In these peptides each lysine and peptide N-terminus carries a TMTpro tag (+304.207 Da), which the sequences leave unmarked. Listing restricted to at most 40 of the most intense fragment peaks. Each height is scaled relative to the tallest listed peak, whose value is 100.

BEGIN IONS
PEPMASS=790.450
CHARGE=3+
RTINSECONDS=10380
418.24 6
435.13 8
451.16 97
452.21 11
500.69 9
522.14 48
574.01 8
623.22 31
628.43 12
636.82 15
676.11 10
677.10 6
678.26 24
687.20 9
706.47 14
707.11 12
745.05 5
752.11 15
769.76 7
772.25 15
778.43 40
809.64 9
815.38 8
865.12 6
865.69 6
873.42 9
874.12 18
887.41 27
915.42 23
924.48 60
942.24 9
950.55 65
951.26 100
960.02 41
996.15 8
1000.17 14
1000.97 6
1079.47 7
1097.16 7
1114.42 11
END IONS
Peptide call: IGVLTVLNGTTDEETAK - near certain
PTMs: only the fixed ones
Formula: C91[13C]14H179N21[15N]4O35
Backbone bonds with an ion: 12 of 16
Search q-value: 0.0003
Observed mass: 2368.328 Da
Stretches of unproven order: G2-V3, L4-V6, G9-T10
Identified fragments: {"b1": 418.24, "y1": 451.16, "y1 isotope": 452.21, "b7^2": 500.69, "y2": 522.14, "b3": 574.01, "y3": 623.22, "y9^2": 628.43, "b10^2": 636.82, "y10-H2O^2": 676.11, "b11-H2O^2": 678.26, "b4 or b11^2": 687.20, "b12^2": 745.05, "y4": 752.11, "b13^2": 809.64, "b14^2": 874.12, "b6": 887.41, "b15-H2O^2": 915.42, "b15^2": 924.48, "b16^2": 960.02, "y6": 996.15, "y7-H2O": 1079.47, "y7": 1097.16, "b8": 1114.42}

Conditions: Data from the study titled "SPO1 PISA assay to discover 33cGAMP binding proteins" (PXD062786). The sample was sourced from Bacillus phage SPO1. Recorded for this sample: material: phage-infected cell lysate; extract: soluble protein after heat treatment (PISA); multiplexed conditions: buffer control, 3′3′-cGAMP 200 µM, 3′3′-cGG 200 µM; heat gradient 48–58 °C. Proteolysis was carried out with trypsin. Precursors were fragmented using CID; instrument: Orbitrap Eclipse. Fragment tolerance: 0.5 m/z.